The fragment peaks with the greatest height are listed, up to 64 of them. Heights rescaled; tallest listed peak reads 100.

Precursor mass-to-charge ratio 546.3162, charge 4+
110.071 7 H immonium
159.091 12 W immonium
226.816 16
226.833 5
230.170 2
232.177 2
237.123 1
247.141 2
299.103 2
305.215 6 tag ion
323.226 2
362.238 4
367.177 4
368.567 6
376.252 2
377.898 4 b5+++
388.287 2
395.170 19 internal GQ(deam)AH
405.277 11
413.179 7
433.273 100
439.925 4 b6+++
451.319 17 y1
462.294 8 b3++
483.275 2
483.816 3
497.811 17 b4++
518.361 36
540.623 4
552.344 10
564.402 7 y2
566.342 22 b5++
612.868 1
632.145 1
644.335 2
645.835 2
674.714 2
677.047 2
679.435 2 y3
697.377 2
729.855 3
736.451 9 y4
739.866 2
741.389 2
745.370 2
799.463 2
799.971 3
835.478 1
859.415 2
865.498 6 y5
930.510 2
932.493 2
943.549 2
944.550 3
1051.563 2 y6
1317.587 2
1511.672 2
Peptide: (tmtpro)-K(tmtpro)GQ(deam)AHWEGDIK(tmtpro)
Match probability: 0.95
Precursor mass error: -0.3 ppm
Bond coverage: 8 of 10
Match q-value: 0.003
Neutral mass: 2181.236 Da
Order taken from the database: K1-Q3

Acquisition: The proteins had been digested by trypsin. The spectra were recorded on Orbitrap Fusion Lumos.